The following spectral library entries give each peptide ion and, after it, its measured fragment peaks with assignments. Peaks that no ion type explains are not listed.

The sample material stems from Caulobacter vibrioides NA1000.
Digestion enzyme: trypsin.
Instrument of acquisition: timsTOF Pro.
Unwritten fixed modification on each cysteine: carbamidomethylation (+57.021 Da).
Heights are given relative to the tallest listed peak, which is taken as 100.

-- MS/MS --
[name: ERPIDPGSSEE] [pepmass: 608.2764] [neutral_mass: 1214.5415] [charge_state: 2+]
mass | height | annotation
611.313 | 100.0 | b5
605.239 | 71.3 | y6
852.422 | 38.2 | b8
939.457 | 26.7 | b9
720.265 | 26.3 | y7
525.745 | 23.6 | b10-H2O(2+)
496.284 | 18.7 | b4
593.303 | 18.7 | b5-H2O
765.388 | 18.5 | b7
921.442 | 15.1 | b9-H2O
364.135 | 12.0 | y3
417.704 | 10.4 | b8-H2O(2+)
1068.495 | 10.1 | b10
346.123 | 8.7 | y3-H2O
478.272 | 8.7 | b4-H2O
461.224 | 8.5 | b9-H2O(2+)
468.290 | 8.0 | a4
534.750 | 7.4 | b10(2+)
587.231 | 6.0 | y6-H2O
930.405 | 5.4 | y9
277.101 | 4.6 | y2
1040.505 | 4.3 | a10
1069.484 | 4.3 | y10-NH3
470.225 | 4.2 | b9(2+)
426.714 | 4.1 | b8(2+)
259.089 | 4.0 | y2-H2O
Confidence in the match: confident